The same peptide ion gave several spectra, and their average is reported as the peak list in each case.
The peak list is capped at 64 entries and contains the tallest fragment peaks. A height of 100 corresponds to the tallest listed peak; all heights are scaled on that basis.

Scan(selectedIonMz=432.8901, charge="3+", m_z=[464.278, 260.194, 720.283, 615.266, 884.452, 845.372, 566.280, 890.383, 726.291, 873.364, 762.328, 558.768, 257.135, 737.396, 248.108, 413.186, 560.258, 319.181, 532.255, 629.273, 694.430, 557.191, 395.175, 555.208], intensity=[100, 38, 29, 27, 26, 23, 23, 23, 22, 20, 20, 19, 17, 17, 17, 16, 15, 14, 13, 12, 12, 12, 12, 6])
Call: FQHFC(+57.02)LGFLK, 99%
Mods: carbamidomethylation on C5 | Explained intensity: 58% | Bond coverage: 6 of 9
Assigned peaks: 260.19 is y2, 395.18 is b3-H2O, 413.19 is b3, 464.28 is y4, 532.26 is a4, 560.26 is b4, 720.28 is b5, 737.40 is y6, 873.36 is b7-NH3, 884.45 is y7, 890.38 is b7

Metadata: The analysed material came from Zea mays. Frag. method: CID.